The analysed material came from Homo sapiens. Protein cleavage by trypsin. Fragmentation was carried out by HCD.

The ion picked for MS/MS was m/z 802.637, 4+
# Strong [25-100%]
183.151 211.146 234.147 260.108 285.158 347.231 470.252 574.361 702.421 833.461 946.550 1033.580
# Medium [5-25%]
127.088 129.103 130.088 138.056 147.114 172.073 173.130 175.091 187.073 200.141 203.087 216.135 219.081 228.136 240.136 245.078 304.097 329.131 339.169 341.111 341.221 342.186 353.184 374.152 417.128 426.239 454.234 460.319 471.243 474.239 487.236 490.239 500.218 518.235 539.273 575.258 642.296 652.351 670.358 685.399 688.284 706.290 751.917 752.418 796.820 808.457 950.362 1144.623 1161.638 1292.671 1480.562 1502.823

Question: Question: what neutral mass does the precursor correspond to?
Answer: Using (m/z − 1.00728) × 4, the mass is 3206.519 Da.

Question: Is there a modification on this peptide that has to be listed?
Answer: Yes, specifically oxidation on M2.

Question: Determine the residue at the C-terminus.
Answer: Lysine, K.

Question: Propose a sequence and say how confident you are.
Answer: AM(ox)EGLGMDEGDGEGNILPIMQSIMQNLLSK (prob. 98%)

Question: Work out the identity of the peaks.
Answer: {"y1-H2O": 129.103, "y1-NH3": 130.088, "y1": 147.114, "internal GN": 172.073, "internal LP-CO": 183.151, "internal EG": 187.073, "internal NI-CO": 200.141, "internal LP": 211.146, "y2-H2O": 216.135, "b2": 219.081, "internal NI": 228.136, "y2": 234.147, "internal DE": 245.078, "internal MQ": 260.108, "internal GNI": 285.158, "internal GMD": 304.097, "internal NIL": 341.221, "internal PIM": 342.186, "y3": 347.231, "internal MQN": 374.152, "internal DEGD": 417.128, "b5-CH4SO": 454.234, "y4": 460.319, "internal IMQN": 487.236, "a5": 490.239, "b5-H2O": 500.218, "b5": 518.235, "y5": 574.361, "b6": 575.258, "b7-CH4SO": 642.296, "y6-NH3": 685.399, "b7-H2O": 688.284, "y6": 702.421, "b7": 706.290, "y13²⁺": 751.917, "y13²⁺+i": 752.418, "y14²⁺": 808.457, "y7": 833.461, "y8": 946.550, "b9": 950.362, "y9": 1033.580, "y10-NH3": 1144.623, "y10": 1161.638, "y11": 1292.671, "y13": 1502.823}

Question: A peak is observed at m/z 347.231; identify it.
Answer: The m/z 347.231 peak is y3, meaning the last 3 residues (LSK), charge 1+.

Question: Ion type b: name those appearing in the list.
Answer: b2, b5, b6, b7 and b9.

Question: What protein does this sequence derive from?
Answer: Peroxisomal biogenesis factor 19 (PEX19, P40855), residues 156 to 185.